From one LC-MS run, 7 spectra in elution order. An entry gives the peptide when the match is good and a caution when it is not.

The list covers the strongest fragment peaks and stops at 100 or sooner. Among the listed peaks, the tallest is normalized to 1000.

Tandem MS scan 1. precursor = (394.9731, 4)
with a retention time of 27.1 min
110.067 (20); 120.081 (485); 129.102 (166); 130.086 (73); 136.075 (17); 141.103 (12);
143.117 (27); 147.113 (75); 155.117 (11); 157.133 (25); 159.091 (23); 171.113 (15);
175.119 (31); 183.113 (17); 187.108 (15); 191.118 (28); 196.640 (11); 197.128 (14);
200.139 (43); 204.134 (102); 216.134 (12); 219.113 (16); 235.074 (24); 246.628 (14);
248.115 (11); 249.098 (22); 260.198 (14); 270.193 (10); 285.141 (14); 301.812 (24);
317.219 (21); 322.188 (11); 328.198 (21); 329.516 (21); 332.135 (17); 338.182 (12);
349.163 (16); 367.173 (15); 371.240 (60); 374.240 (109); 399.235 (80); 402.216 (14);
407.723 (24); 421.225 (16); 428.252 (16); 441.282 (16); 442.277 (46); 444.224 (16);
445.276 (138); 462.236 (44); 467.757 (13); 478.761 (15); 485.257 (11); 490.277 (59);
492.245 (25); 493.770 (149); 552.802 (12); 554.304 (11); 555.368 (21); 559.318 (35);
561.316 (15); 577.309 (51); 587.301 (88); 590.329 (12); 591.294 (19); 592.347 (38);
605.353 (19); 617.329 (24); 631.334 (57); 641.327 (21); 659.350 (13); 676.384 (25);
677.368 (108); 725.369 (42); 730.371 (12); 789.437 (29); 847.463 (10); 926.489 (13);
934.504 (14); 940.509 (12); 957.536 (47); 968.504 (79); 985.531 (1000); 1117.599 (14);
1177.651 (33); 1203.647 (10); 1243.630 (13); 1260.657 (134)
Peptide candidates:
#1 RLEVRPD(-h2o)HFAGLGK: fairly high
Modified residues: dehydration on D7
Chemical formula: C71H113N23O18
Calculated mass: 1575.8634 Da
Precursor mass error: -0.1 ppm
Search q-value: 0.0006
Species: Sordaria macrospora
Residues whose order the peaks leave open: R1-L2, V4-R5, P6-H8
Labelled peaks:
ion	m/z
immonium F	120.081
y_1-H2O	129.102
y_1-NH3	130.086
int(GL-CO)	143.117
y_1	147.113
int(GL)	171.113
y_2-NH3	187.108
b_3-H2O++	191.118
y_2	204.134
int(FA)	219.113
b_2	270.193
y_3	317.219
int(PD(-h2o)H)	332.135
a_3	371.240
y_4	374.240
b_3	399.235
y_5-NH3	428.252
y_5	445.276
y_9++	462.236
y_6	592.347
a_8	957.536
b_8-NH3	968.504
b_8	985.531
b_10	1203.647
b_11-NH3	1243.630
b_11	1260.657

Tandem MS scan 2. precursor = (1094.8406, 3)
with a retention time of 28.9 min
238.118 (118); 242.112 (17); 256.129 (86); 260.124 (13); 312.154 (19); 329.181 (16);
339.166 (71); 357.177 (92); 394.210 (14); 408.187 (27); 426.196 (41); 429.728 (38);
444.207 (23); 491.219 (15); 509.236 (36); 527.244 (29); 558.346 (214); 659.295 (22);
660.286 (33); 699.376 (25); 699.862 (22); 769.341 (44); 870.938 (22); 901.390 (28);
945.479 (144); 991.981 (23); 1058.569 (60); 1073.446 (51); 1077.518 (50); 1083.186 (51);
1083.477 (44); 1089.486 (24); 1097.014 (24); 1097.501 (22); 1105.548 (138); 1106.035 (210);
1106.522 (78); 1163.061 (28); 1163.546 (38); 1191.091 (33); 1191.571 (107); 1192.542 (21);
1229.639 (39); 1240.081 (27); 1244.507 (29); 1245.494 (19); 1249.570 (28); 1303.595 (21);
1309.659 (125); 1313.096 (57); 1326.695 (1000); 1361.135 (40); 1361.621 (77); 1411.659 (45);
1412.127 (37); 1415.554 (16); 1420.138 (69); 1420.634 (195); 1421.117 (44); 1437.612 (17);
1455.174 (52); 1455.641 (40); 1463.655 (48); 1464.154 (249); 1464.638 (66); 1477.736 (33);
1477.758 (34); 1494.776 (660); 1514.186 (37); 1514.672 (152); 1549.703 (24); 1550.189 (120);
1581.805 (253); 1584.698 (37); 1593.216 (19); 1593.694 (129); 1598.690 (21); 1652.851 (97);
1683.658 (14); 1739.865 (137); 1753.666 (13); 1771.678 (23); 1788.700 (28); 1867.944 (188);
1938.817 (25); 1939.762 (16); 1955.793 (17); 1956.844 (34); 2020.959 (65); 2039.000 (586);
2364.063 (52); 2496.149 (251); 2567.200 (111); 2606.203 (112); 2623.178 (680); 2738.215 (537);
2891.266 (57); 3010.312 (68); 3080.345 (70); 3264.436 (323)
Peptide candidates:
#1 PSATSTNGANGNGNGN(deam)GASASPAPGNLSANDNIRR: low
#2 PSATSTNGANGNGN(deam)GNGASASPAPGNLSANDNIRR: very low
#3 PSATSTNGANGN(deam)GNGNGASASPAPGNLSANDNIRR: very low
The fragments leave the site open.
Species: Sordaria macrospora
Labelled peaks (best match):
ion	m/z
b_3-H2O	238.118
int(SAT-H2O)	242.112
b_3	256.129
int(SAT)	260.124
a_4	329.181
b_4-H2O	339.166
b_4	357.177
y_6++	394.210
b_5-H2O	426.196
y_7++	429.728
b_5	444.207
b_6-H2O	527.244
y_4	558.346
b_7	659.295
y_13++	699.376
b_9-H2O	769.341
b_10	901.390
y_8	945.479
y_20++	991.981
y_9	1058.569
y_22++	1077.518
y_23-H2O++	1097.014
y_23-NH3++	1097.501
y_23++	1106.035
y_24++	1163.061
y_25++	1191.571
y_11	1229.639
y_26-NH3++	1240.081
y_28-H2O++	1303.595
y_12-NH3	1309.659
y_12	1326.695
y_29-NH3++	1361.135
y_30-NH3++	1411.659
b_16	1415.554
y_30++	1420.138
y_30++ isotope	1420.634
y_31-NH3++	1455.174
y_31++	1463.655
y_14-NH3	1477.758
y_14	1494.776
y_32++	1514.186
y_33++	1549.703
y_15	1581.805
y_34-NH3++	1584.698
y_34++	1593.216
y_16	1652.851
y_17	1739.865
b_21-NH3	1771.678
y_19	1867.944
b_23-H2O	1938.817
b_23	1956.844
y_25-H2O	2364.063
y_26	2496.149
y_27	2567.200
y_28-H2O	2606.203
y_29	2738.215
y_32-NH3	3010.312

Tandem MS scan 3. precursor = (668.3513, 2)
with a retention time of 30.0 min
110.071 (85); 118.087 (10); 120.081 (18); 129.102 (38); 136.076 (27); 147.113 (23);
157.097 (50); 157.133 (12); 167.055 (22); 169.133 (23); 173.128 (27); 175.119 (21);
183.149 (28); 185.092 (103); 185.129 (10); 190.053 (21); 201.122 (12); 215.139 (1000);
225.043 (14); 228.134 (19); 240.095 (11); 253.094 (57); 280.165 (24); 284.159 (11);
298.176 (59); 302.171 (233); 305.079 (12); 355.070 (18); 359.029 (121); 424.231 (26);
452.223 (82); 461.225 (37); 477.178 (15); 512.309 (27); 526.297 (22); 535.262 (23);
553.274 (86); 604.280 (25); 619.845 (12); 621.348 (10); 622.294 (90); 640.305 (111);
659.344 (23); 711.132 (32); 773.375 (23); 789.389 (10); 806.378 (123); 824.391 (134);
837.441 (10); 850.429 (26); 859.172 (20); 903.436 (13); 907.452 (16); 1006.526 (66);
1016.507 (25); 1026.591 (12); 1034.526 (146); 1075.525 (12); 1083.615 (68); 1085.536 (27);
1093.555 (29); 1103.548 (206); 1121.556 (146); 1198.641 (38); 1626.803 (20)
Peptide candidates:
#1 ATAAHTSPSPISPV: high
Modified residues: none
Chemical formula: C58H94N16O20
Calculated mass: 1334.6830 Da
Precursor mass error: +3.8 ppm
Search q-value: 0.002
Species: Sordaria macrospora
Residues whose order the peaks leave open: A1-H5, P8-S9
Labelled peaks:
ion	m/z
immonium H	110.071
y_1	118.087
int(SP-CO)	157.097
int(IS-CO)	173.128
int(SP)	185.092
int(IS)	201.122
y_2	215.139
int(SPI-H2O)	280.165
y_3-H2O	284.159
int(SPI)	298.176
y_3	302.171
a_5	424.231
b_5	452.223
b_10++	461.225
y_5	512.309
b_6-H2O	535.262
b_6	553.274
b_7-H2O	622.294
b_7	640.305
p-H2O++	659.344
b_9-H2O	806.378
b_9	824.391
b_10-H2O	903.436
a_11	1006.526
b_11-H2O	1016.507
b_11	1034.526
b_12-H2O	1103.548
b_12	1121.556

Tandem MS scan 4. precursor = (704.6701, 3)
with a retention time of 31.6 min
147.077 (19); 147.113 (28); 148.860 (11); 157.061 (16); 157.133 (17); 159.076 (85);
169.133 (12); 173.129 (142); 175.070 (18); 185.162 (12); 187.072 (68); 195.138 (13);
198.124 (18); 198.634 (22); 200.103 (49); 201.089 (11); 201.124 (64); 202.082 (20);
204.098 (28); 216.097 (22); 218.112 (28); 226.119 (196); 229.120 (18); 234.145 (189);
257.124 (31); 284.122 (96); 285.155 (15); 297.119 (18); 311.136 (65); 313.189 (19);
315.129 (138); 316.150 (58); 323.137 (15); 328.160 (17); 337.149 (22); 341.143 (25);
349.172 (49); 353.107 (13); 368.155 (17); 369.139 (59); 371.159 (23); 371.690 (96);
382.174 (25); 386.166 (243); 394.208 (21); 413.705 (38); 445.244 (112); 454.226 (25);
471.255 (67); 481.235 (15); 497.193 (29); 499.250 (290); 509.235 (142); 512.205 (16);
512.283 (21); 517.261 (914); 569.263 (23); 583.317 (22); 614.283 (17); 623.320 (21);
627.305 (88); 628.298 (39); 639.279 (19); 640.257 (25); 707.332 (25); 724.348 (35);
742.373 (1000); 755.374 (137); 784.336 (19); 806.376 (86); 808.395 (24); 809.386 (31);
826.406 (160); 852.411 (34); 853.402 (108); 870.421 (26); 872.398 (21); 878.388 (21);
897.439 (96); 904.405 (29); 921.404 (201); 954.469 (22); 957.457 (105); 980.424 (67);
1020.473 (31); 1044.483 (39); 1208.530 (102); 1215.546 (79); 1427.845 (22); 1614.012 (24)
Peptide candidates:
#1 N(deam)AQAIQQAAGNSSQPQPADSK: high
Modified residues: deamidation on N1
Chemical formula: C85H138N28O35
Calculated mass: 2110.9879 Da
Precursor mass error: +0.3 ppm
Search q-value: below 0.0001
Species: Sordaria macrospora
Residues whose order the peaks leave open: N1-A2, P15-Q16, P17-A18
Labelled peaks:
ion	m/z
int(SS-CO)	147.077
y_1	147.113
int(SS-H2O)	157.061
a_2	159.076
int(SS)	175.070
b_2	187.072
int(QP-CO)	198.124
int(AQ)	200.103
int(NS)	202.082
int(SQ)	216.097
int(QP)	226.119
y_2	234.145
int(QQ)	257.124
int(PAD)	284.122
b_3-H2O	297.119
int(QAI)	313.189
b_3	315.129
int(QQA)	328.160
y_3	349.172
b_4-H2O	368.155
b_4-NH3	369.139
int(PADS)	371.159
y_7++	371.690
b_4	386.166
int(PQPA)	394.208
a_5	471.255
b_5-H2O	481.235
b_5	499.250
int(PQPAD)	509.235
y_5	517.261
b_6	627.305
y_6-NH3	628.298
y_7	742.373
b_7	755.374
b_8-H2O	808.395
b_8-NH3	809.386
b_8	826.406
y_8-H2O	852.411
y_8-NH3	853.402
y_8	870.421
b_9	897.439
b_10	954.469
y_9	957.457
y_10	1044.483
y_12	1215.546

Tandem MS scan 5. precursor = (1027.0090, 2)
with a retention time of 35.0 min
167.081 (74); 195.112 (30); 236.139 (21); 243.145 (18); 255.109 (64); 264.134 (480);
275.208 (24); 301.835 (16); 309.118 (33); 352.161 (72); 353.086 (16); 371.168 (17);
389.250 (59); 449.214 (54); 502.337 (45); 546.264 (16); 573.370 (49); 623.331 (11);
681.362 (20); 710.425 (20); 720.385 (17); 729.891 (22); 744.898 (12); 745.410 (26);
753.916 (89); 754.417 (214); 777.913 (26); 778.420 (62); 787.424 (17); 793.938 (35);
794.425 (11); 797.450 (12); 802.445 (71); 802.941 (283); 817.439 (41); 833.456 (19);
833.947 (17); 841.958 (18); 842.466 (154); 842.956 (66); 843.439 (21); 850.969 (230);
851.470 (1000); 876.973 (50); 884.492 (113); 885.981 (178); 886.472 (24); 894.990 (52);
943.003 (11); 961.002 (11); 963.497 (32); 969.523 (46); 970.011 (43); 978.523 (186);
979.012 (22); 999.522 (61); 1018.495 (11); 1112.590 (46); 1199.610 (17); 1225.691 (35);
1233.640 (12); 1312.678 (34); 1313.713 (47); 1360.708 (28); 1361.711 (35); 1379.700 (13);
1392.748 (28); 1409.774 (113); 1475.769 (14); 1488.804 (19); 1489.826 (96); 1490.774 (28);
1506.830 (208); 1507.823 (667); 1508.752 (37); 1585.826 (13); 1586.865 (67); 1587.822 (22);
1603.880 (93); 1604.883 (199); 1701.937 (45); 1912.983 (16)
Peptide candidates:
#1 ANS(ph)PPPPSLIDSSHALNKK: fairly high
Modified residues: phosphorylation on S3
Chemical formula: C86H142N25O31P
Calculated mass: 2052.0041 Da
Precursor mass error: -0.3 ppm
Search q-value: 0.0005
Species: Sordaria macrospora
Residues whose order the peaks leave open: A1-S3, P7-S8
Labelled peaks:
ion	m/z
b_3-H3PO4	255.109
y_2	275.208
b_4-H3PO4	352.161
b_3	353.086
y_3	389.250
b_5-H3PO4	449.214
y_4	502.337
b_6-H3PO4	546.264
y_5	573.370
y_6	710.425
y_14-NH3++	745.410
y_14++	753.916
y_15-NH3++	793.938
y_15++	802.445
y_16-H2O++	841.958
y_16-NH3++	842.466
b_9-H3PO4	843.439
y_16++	850.969
y_8	884.492
y_9	999.522
p-NH3++	1018.495
y_11	1225.691
y_13-NH3	1392.748
y_13	1409.774
y_14-H2O	1488.804
y_14	1506.830
y_15-NH3	1586.865
y_15	1603.880

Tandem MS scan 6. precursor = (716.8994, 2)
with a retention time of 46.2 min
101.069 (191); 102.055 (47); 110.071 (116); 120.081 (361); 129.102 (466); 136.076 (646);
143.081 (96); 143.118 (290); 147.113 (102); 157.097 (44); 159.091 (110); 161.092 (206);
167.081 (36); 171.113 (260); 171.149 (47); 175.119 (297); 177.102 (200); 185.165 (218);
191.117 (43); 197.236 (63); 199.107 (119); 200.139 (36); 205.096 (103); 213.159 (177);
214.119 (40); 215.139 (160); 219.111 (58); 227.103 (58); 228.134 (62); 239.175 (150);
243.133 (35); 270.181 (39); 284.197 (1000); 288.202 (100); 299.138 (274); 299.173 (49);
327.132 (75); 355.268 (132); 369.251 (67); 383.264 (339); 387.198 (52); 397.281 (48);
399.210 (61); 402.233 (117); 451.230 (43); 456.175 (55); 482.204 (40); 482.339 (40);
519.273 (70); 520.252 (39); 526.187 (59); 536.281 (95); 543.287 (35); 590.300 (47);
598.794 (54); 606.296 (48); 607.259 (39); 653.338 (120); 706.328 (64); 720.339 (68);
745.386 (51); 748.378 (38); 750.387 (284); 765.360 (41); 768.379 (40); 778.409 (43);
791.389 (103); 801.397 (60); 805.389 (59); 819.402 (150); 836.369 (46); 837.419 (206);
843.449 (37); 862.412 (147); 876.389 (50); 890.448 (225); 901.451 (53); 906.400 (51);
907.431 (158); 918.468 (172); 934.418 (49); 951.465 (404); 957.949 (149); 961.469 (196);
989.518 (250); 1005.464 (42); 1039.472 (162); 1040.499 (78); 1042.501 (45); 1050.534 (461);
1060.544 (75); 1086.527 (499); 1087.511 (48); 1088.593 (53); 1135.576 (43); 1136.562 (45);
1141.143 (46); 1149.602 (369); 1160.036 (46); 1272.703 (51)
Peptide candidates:
#1 GIIVVNSPHGNIAAA: high
Modified residues: none
Chemical formula: C63H105N19O19
Calculated mass: 1431.7834 Da
Precursor mass error: +0.6 ppm
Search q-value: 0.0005
Species: Sordaria macrospora
Residues whose order the peaks leave open: G1-I2, H9-N11, I12-A13
Labelled peaks:
ion	m/z
immonium H	110.071
y_2-H2O	143.081
a_2	143.118
y_2	161.092
b_2	171.113
y_3-H2O	214.119
b_3	284.197
int(NIA)	299.173
a_4	355.268
b_4	383.264
b_5	482.339
b_11-NH3++	536.281
int(PHGNIA)	590.300
y_7	653.338
y_8	750.387
y_9-H2O	819.402
y_9	837.419
y_10	951.465
y_11	1050.534
b_11	1088.593
y_12	1149.602
b_13	1272.703

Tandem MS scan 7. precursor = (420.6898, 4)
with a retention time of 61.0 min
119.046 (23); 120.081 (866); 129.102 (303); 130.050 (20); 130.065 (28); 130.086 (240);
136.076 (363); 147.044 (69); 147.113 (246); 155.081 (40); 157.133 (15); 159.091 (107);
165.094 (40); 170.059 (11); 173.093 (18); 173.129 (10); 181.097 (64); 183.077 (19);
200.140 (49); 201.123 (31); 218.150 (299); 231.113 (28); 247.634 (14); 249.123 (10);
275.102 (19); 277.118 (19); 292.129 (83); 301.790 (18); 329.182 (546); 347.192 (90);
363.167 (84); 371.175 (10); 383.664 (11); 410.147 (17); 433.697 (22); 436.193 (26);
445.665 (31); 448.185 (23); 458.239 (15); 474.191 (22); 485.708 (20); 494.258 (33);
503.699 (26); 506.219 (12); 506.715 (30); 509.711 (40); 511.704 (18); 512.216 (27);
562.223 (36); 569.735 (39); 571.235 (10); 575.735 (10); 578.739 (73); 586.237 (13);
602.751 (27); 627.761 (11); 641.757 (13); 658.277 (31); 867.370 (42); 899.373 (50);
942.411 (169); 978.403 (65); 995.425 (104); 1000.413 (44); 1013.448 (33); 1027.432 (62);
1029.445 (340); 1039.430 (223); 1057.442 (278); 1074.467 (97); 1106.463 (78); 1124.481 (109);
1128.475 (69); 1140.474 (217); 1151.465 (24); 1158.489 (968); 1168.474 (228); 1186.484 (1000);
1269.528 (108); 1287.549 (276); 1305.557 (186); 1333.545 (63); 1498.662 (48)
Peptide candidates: unassigned

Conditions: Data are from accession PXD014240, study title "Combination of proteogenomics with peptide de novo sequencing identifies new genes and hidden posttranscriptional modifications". Species of origin: Sordaria macrospora. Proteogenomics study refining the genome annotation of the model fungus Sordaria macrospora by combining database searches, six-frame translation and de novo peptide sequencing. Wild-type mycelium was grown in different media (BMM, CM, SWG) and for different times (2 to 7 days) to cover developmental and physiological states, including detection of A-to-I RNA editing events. The sample: strain: R19027 (wild type); genotype: wild type; genome: PRJNA391581; material: mycelium; time: 7 days; medium: BMM liquid medium; method: trypsin digestion, pH 8. Protein cleavage by trypsin.